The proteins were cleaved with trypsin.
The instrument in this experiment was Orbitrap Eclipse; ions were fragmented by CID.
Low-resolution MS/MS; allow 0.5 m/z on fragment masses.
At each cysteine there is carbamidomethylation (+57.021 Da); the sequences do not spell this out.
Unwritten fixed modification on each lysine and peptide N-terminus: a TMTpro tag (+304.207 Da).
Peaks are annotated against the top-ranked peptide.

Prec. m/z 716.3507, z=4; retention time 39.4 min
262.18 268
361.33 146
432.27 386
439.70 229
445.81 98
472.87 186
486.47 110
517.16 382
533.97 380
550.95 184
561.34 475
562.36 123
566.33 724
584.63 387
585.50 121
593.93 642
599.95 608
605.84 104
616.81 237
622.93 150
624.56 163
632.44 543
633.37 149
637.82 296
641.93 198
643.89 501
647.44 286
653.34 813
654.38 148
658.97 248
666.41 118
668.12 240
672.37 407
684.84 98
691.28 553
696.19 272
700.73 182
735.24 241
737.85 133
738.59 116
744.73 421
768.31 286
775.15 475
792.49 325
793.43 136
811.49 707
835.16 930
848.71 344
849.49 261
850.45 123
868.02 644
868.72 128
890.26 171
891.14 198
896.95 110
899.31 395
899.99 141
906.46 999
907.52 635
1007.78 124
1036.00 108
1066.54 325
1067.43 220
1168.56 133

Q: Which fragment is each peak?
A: 262.18 is y2, 361.33 is y3, 432.27 is y4, 486.47 is b3 2+, 533.97 is y10 2+, 550.95 is b4 2+, 561.34 is y5, 562.36 is y5 M+1, 584.63 is y11 2+, 599.95 is b10 3+, 624.56 is b5 2+, 632.44 is y6, 633.37 is y6 M+1, 653.34 is b11 3+, 668.12 is b6 2+, 672.37 is b12 3+, 691.28 is b13 3+, 744.73 is b14 3+, 775.15 is b8 2+, 792.49 is y7, 793.43 is y7 M+1, 811.49 is b16 3+, 835.16 is b17 3+, 848.71 is b9 2+, 849.49 is y8, 850.45 is y8 M+1, 868.02 is b18 3+, 890.26 is b10-H2O 2+, 899.31 is b10 2+, 906.46 is y9, 907.52 is y9 M+1, 1007.78 is b12 2+, 1036.00 is b13 2+, 1066.54 is y10, 1067.43 is y10 M+1

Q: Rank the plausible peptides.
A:
- PKHEFSVDM(+15.99)TCGGCAEAVSR 99%